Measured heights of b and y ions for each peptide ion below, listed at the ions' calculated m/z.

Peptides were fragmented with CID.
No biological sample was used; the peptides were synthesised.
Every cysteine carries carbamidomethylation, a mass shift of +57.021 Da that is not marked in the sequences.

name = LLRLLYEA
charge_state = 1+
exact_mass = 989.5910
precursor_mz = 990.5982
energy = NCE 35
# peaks
1) 382.161 Th / 1 y3
2) 383.277 Th / 16 b3
3) 495.245 Th / 2 y4
4) 496.361 Th / 8 b4
5) 608.329 Th / 2 y5
6) 609.445 Th / 8 b5
7) 764.430 Th / 15 y6
8) 772.508 Th / 20 b6
9) 877.514 Th / 5 y7
10) 901.551 Th / 100 b7
END

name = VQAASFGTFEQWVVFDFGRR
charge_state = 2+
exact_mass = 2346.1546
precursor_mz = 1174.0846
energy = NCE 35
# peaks
1) 388.242 Th / 1 y3
2) 457.241 Th / 3 b5
3) 535.310 Th / 100 y4
4) 604.309 Th / 2 b6
5) 650.337 Th / 5 y5
6) 655.344 Th / 6 y10++
7) 661.330 Th / 2 b7
8) 719.865 Th / 3 y11++
9) 762.378 Th / 3 b8
10) 793.399 Th / 8 y12++
11) 797.405 Th / 5 y6
12) 843.923 Th / 1 y13++
13) 872.434 Th / 11 y14++
14) 896.474 Th / 7 y7
15) 909.446 Th / 4 b9
16) 945.968 Th / 7 y15++
17) 989.484 Th / 13 y16++
18) 995.542 Th / 7 y8
19) 1025.002 Th / 7 y17++
20) 1038.489 Th / 9 b10
21) 1060.521 Th / 18 y18++
22) 1087.029 Th / 3 b19++
23) 1124.550 Th / 5 y19++
24) 1166.548 Th / 18 b11
25) 1181.621 Th / 2 y9
26) 1309.680 Th / 16 y10
27) 1352.627 Th / 8 b12
28) 1438.723 Th / 3 y11
29) 1451.695 Th / 11 b13
30) 1550.764 Th / 6 b14
31) 1585.791 Th / 3 y12
32) 1686.839 Th / 1 y13
33) 1697.832 Th / 3 b15
34) 1743.860 Th / 2 y14
35) 1812.859 Th / 16 b16
36) 1959.928 Th / 1 b17
END

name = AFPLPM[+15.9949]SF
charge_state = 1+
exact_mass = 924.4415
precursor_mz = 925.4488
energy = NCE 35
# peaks
1) 497.206 Th / 75 y4
2) 610.291 Th / 1 y5
3) 673.338 Th / 2 b6
4) 707.343 Th / 100 y6
5) 760.370 Th / 8 b7
END

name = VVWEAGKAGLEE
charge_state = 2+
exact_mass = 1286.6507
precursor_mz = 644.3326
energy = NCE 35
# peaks
1) 199.144 Th / 2 b2
2) 277.103 Th / 9 y2
3) 385.223 Th / 6 b3
4) 387.703 Th / 6 y8++
5) 390.187 Th / 3 y3
6) 447.209 Th / 3 y4
7) 506.285 Th / 4 b10++
8) 514.266 Th / 22 b4
9) 518.246 Th / 14 y5
10) 545.264 Th / 100 y10++
11) 570.806 Th / 59 b11++
12) 585.303 Th / 28 b5
13) 594.798 Th / 2 y11++
14) 703.362 Th / 63 y7
15) 770.420 Th / 17 b7
16) 774.399 Th / 46 y8
17) 841.457 Th / 7 b8
18) 898.478 Th / 4 b9
19) 903.442 Th / 19 y9
20) 1011.562 Th / 26 b10
21) 1089.521 Th / 21 y10
22) 1140.605 Th / 11 b11
END

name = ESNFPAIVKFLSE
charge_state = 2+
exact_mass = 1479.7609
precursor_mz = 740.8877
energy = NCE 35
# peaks
1) 217.082 Th / 1 b2
2) 235.092 Th / 8 y2
3) 331.125 Th / 5 b3
4) 348.177 Th / 3 y3
5) 453.768 Th / 3 y8++
6) 478.193 Th / 22 b4
7) 493.769 Th / 3 b9++
8) 495.245 Th / 6 y4
9) 502.295 Th / 5 y9++
10) 567.303 Th / 10 b10++
11) 575.246 Th / 12 b5
12) 623.340 Th / 55 y5
13) 623.845 Th / 28 b11++
14) 632.850 Th / 6 y11++
15) 646.283 Th / 13 b6
16) 667.361 Th / 22 b12++
17) 676.366 Th / 9 y12++
18) 722.408 Th / 78 y6
19) 759.367 Th / 8 b7
20) 835.492 Th / 9 y7
21) 858.436 Th / 15 b8
22) 906.529 Th / 9 y8
23) 986.531 Th / 3 b9
24) 1003.582 Th / 100 y9
25) 1133.599 Th / 6 b10
26) 1150.651 Th / 6 y10
27) 1246.683 Th / 29 b11
28) 1264.694 Th / 1 y11
29) 1333.715 Th / 1 b12
END

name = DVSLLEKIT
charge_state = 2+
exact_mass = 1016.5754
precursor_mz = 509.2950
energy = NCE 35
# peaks
1) 215.103 Th / 8 b2
2) 233.150 Th / 5 y2
3) 302.135 Th / 4 b3
4) 361.245 Th / 5 y3
5) 393.224 Th / 8 b7++
6) 402.247 Th / 4 y7++
7) 415.219 Th / 5 b4
8) 449.766 Th / 15 b8++
9) 490.287 Th / 18 y4
10) 528.303 Th / 8 b5
11) 603.371 Th / 23 y5
12) 657.345 Th / 8 b6
13) 716.455 Th / 6 y6
14) 785.440 Th / 33 b7
15) 803.487 Th / 28 y7
16) 898.524 Th / 100 b8
END